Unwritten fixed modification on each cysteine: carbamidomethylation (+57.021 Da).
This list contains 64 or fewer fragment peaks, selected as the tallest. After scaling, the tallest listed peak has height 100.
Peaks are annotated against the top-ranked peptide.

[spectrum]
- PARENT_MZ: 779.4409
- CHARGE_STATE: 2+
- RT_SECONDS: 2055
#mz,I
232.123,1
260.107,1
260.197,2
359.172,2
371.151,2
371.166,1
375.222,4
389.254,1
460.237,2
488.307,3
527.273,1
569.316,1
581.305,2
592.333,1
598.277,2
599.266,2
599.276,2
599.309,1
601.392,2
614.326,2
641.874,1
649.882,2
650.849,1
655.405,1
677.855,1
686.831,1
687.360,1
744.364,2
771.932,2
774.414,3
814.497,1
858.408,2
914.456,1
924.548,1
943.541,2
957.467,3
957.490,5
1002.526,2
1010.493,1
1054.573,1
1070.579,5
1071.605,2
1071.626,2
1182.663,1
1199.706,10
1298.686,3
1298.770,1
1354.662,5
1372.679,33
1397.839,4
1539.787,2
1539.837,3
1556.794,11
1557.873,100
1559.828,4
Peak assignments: b2 (260.107); y2 (260.197); b3 (359.172); y3 (375.222); y4 (488.307); b9-NH3^2 (527.273); b10^2 (592.333); y5 (601.392); y11^2 (649.882); b6 (744.364); y7 (814.497); b7 (858.408); y8 (943.541); b8 (957.490); y9-NH3 (1054.573); b9 (1070.579); y9 (1071.605); y10-NH3 (1182.663); y10 (1199.706); b11 (1298.686); y11 (1298.770); y12 (1397.839); precursor (1557.873)
Suggested sequence: CVVKQENVILDIK - 0.99
Modifications: only the fixed ones | Molecular formula: C68H120N18O21S | Bonds covered: 11 of 12 | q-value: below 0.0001 | Neutral mass: 1556.867 Da | Residues the ladder does not order: I12-K13

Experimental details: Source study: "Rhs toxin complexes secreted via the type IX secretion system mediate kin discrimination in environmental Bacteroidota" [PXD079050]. Sample species: Chryseobacterium nematophagum. Conditions of this sample: material: culture supernatant (secreted proteins); genotype: wild type; time: overnight culture; extract: TCA precipitation. The digest was prepared with trypsin. Mass spectrometer: timsTOF HT.